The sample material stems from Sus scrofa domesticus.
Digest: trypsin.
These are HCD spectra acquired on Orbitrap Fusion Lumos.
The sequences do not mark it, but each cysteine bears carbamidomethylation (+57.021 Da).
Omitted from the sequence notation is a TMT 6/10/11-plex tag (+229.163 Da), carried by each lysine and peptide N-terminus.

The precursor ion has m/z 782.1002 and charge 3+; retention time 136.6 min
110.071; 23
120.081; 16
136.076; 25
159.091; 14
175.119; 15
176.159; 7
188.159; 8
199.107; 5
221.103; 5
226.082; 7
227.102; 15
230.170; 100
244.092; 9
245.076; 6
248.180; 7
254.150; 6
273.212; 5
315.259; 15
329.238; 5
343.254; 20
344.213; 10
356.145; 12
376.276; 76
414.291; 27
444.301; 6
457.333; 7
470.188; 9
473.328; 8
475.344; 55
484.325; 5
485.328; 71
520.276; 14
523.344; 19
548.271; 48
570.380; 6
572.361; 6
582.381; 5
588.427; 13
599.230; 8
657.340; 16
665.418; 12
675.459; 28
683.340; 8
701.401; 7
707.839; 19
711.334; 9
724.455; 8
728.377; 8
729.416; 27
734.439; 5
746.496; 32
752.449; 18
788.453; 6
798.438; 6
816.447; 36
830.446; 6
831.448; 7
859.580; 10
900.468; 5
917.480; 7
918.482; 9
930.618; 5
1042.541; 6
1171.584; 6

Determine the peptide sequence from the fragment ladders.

The neutral mass calculated from the precursor m/z 782.1002 and charge 3+ is 2343.279 Da.

y series (read from the C-terminus; start 19.018, water plus a proton):
y1 376.276: +357.258 = K(+229.16)
y2 475.344: +99.068 = V
y3 588.427: +113.083 = L/I
y4 675.459: +87.032 = S
y5 746.496: +71.037 = A
y6 859.580: +113.084 = L/I
y7 930.618: +71.038 = A
Step from the final y ion to the whole peptide (MH+): 1413.67 = a stretch of undetermined residues

For the b series, read from the N-terminus and start from a proton (1.007):
b1 343.254: +342.247 = L/I with the terminal +229.16
b2 414.291: +71.037 = A
b3 485.328: +71.037 = A
b4 582.381: +97.053 = P
b5 729.416: +147.035 = M(+15.99)
b6 816.447: +87.031 = S
b8 1042.541: +226.094 = a gap consistent with E + P
b9 1171.584: +129.043 = E

b 1171.584 plus y 930.618 differs from the neutral mass plus two protons by 243.09 = a gap consistent with D + Q, or E + N, or G + W

Sequence with mass gaps: LAAPM[+15.9949]S[gap 226.094]E[gap 243.09]ALASLVK. I and L are not distinguished.

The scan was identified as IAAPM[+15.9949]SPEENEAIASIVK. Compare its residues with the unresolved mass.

226.094 = PE (calculated 226.095)
243.09 = NE (calculated 243.086)
Whole peptide: calculated 2343.276 Da, measured 2343.279.

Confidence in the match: 0.99
Peak identities:
376.276,y1
475.344,y2
588.427,y3
675.459,y4
746.496,y5
859.580,y6
930.618,y7
343.254,b1
414.291,b2
485.328,b3
582.381,b4
729.416,b5
816.447,b6
1042.541,b8
1171.584,b9
665.418,b5-CH4SO
752.449,b6-CH4SO
798.438,b6-H2O
315.259,a1
457.333,a3
788.453,a6
199.107,internal PE-CO
226.082,internal EN-H2O
227.102,internal PE
244.092,internal EN
356.145,internal PEE
470.188,internal PEEN
599.230,internal PEENE
230.170,tag ion
Probable second peptide in the scan: LTQEESFSVWDEHFK/3 at m/z 780.74, with b2 444.301, y2 523.344, b3 572.361, b4 701.401, b5 830.446, b6 917.480